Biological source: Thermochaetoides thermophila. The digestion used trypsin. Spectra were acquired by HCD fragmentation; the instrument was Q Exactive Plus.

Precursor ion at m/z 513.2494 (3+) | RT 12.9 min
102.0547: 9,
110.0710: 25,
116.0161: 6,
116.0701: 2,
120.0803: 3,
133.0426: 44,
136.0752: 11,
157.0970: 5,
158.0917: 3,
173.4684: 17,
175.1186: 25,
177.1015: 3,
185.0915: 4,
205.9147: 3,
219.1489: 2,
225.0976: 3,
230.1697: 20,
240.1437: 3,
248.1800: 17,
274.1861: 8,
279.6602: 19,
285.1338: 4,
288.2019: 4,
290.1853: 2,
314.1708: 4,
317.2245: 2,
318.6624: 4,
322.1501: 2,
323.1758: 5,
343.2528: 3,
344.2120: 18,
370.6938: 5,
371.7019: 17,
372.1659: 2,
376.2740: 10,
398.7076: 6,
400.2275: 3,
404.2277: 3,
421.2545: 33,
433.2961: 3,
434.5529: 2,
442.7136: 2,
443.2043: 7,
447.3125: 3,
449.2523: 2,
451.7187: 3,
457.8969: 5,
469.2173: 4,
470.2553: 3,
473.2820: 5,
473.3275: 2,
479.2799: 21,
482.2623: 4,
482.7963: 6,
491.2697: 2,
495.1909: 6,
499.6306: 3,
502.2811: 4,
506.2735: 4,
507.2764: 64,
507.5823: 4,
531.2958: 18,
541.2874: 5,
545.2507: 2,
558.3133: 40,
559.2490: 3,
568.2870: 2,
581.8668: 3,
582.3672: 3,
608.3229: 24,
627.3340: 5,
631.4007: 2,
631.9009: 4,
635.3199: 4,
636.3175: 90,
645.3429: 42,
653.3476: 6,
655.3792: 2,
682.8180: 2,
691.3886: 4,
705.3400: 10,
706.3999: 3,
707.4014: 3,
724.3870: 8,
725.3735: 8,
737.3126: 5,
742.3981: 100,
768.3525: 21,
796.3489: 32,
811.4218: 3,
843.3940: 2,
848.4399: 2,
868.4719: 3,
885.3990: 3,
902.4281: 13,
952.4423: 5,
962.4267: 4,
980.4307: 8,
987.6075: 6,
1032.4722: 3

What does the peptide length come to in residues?
The peptide is 11 residues long.

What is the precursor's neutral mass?
1536.726 Da [(m/z − 1.00728) × 3].

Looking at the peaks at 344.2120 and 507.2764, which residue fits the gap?
Gap: 163.0644 | Match: tyrosine (Y) | Residue mass: 163.0633

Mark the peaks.
175.1186 y1 +R, 274.1861 y2 +V, 421.2545 y3 +F, 558.3133 y4 +H, 279.6602 y4++, 645.3429 y5 +S, 323.1758 y5++, 742.3981 y6 +P, 371.7019 y6++, 902.4281 y7 +C[Carbamidomethyl], 451.7187 y7++, 344.2120 b2 +[TMT6plex]-GG, 507.2764 b3 +Y, 636.3175 b4 +E, 796.3489 b5 +C[Carbamidomethyl], 980.4307 b7 +PS, 559.2490 b8++ +H, 158.0917 y1-NH3, 404.2277 y3-NH3, 541.2874 y4-NH3, 627.3340 y5-H2O, 314.1708 y5-H2O++, 724.3870 y6-H2O, 725.3735 y6-NH3, 885.3990 y7-NH3, 442.7136 y7-H2O++, 443.2043 y7-NH3++, 962.4267 b7-H2O, 479.2799 a3, 608.3229 a4, 768.3525 a5, 952.4423 a7, 157.0970 int PS-CO, 185.0915 int PS, 225.0976 int SH, 285.1338 int HF, 322.1501 int PSH, 372.1659 int SHF, 469.2173 int PSHF, 568.2870 int PSHFV, 102.0547 imm. E, 110.0710 imm. H, 120.0803 imm. F, 133.0426 imm. C(cam), 136.0752 imm. Y, 230.1697 tag ion

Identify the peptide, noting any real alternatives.
[TMT6plex]-GGYEC[Carbamidomethyl]PSHFVR
Conf.: 99%

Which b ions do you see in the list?
b2, b3, b4, b5, b7 and b8.

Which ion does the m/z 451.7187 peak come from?
m/z 451.7187 is y7++: the last 7 residues (CPSHFVR), charge 2+.

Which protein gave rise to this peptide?
peptide-methionine (S)-S-oxide reductase (CTHT_0074160, G0SI17, Chaetomium thermophilum), residues 165 to 175.

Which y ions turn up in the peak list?
y1, y2, y3, y4, y5, y6 and y7.